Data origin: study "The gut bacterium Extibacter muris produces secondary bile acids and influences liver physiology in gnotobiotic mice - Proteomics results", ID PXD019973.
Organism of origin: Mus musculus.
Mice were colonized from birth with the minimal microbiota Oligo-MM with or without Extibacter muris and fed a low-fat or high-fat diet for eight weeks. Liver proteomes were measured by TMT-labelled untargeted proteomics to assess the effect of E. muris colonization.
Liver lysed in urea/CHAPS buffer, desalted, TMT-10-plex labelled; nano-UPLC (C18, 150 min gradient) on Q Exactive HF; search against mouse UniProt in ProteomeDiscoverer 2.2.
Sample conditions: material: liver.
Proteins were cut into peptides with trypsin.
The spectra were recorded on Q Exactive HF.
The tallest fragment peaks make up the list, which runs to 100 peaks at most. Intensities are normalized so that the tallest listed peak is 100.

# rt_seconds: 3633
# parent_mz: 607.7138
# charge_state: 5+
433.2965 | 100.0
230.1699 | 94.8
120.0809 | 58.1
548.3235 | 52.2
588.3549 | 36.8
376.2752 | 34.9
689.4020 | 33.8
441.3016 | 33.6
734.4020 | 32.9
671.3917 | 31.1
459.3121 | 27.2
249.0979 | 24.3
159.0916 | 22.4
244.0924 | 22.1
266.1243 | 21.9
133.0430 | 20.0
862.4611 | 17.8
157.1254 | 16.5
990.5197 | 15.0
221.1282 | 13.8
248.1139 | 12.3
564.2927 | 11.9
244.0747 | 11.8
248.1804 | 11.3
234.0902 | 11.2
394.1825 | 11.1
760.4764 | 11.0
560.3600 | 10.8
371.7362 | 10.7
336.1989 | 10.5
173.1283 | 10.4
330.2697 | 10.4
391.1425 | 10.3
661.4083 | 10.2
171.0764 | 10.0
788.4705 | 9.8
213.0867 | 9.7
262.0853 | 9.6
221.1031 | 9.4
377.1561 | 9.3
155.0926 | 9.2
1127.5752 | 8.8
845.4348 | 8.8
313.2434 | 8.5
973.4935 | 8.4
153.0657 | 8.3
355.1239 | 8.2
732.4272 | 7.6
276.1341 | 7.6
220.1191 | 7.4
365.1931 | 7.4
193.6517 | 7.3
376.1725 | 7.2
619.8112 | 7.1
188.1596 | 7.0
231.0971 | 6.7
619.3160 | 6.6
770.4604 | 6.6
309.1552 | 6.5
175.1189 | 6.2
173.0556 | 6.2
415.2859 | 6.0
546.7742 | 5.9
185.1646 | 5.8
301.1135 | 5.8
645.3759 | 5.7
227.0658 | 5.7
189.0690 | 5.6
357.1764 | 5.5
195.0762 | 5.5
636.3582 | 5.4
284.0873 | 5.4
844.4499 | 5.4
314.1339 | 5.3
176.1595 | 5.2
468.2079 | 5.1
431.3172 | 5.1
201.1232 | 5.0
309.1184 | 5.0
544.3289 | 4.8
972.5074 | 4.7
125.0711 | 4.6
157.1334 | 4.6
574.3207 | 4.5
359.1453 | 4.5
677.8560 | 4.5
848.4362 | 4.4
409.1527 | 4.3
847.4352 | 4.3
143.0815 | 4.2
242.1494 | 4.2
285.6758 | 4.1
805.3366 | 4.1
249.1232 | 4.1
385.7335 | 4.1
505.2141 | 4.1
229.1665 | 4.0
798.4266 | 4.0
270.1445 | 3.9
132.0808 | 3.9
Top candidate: K(+229.16)TETVC(+57.02)TFQDGALVQHQQWDGK(+229.16) 95%; (+229.16)-KTETVC(+57.02)TFQDGALVQHQQWDGK(+229.16) 5%
The peaks do not settle the modification site.
Molecular formula: C127[13C]8H210N34[15N]2O41S
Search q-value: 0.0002
Species: Mus musculus
Measured neutral mass: 3033.533 Da
Stretches of unproven order: K1-T2, C6-D10, G11-L13, V14-Q15
Fragment matches (top candidate): Imm-F = 120.0809, Imm-C(cam) = 133.0430, Imm-W = 159.0916, int(DG) = 173.0556, int(TV-CO) = 173.1283, int(TV) = 201.1232, int(TE-H2O) = 213.0867, int(TF-CO) = 221.1282, cleaved tag = 230.1699, int(TE) = 231.0971, int(C(+57.02)T-CO) = 234.0902, int(GAL) = 242.1494, int(C(+57.02)T-H2O) = 244.0747, int(QD) = 244.0924, int(TF) = 249.1232, int(C(+57.02)T) = 262.0853, int(QH) = 266.1243, int(FQ) = 276.1341, b3-H2O²⁺ = 285.6758, int(QDG) = 301.1135, a1 = 330.2697, b4-H2O²⁺ = 336.1989, int(DGAL) = 357.1764, int(VQH) = 365.1931, y1 = 376.2752, b5-H2O²⁺ = 385.7335, int(C(+57.02)TF-H2O) = 391.1425, int(QHQ) = 394.1825, int(C(+57.02)TF) = 409.1527, y2-H2O = 415.2859, a2 = 431.3172, y2 = 433.2965, b2-H2O = 441.3016, b2 = 459.3121, y3 = 548.3235, a3 = 560.3600, y7²⁺ = 564.2927, b3 = 588.3549, y8-H2O²⁺ = 619.3160, y8-NH3²⁺ = 619.8112, a4 = 661.4083, b4-H2O = 671.3917, y9²⁺ = 677.8560, b4 = 689.4020, y4 = 734.4020, a5 = 760.4764, b5-H2O = 770.4604, b5 = 788.4705, y12²⁺ = 798.4266, y5-H2O = 844.4499, y5-NH3 = 845.4348, y13-NH3²⁺ = 847.4352, y5 = 862.4611, y6-H2O = 972.5074, y6-NH3 = 973.4935, y6 = 990.5197, y7 = 1127.5752